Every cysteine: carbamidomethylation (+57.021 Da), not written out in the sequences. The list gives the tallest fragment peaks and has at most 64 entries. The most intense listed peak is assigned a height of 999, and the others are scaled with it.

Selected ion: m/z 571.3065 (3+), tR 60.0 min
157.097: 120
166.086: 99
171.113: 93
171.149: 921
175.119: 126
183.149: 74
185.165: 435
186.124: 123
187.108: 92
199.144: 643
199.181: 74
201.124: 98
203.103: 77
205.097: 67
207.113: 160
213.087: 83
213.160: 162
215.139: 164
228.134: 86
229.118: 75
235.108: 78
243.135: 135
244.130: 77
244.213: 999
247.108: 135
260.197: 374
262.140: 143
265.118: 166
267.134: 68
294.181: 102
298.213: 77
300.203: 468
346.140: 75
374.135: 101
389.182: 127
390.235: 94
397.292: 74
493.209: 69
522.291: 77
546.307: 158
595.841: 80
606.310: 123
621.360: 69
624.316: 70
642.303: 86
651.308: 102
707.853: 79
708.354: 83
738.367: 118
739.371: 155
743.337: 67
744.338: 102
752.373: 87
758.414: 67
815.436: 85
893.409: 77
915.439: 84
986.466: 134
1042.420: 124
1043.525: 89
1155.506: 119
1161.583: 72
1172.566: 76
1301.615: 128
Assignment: VVVIEENNGHVFDLK
Reliability: very high
Elemental formula: C77H122N20O24; Calculated monoisotopic mass: 1710.8941 Da; Error: +2.1 ppm; Backbone bonds with an ion: 10 of 14; Organism: Entamoeba histolytica; Precursor neutral mass: 1710.898 Da
Peak labels:
ion	m/z
a2	171.149
b2	199.144
y2	260.197
b3	298.213
y4	522.291
y5	621.360
y11-H2O++	642.303
y11++	651.308
y12++	707.853
y12++ iso1	708.354
y6	758.414
y7	815.436
y9	1043.525
y10	1172.566
y11	1301.615

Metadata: Sample origin: Entamoeba histolytica HM-1:IMSS. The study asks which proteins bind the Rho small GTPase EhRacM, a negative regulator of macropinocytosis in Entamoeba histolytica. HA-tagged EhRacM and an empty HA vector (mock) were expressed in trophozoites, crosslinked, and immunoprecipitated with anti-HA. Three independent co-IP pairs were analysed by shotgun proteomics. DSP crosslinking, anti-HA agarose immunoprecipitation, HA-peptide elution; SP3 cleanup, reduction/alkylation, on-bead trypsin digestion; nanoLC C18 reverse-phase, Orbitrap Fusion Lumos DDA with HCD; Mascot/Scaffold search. Proteins were digested with trypsin. Measured on Orbitrap Fusion Lumos.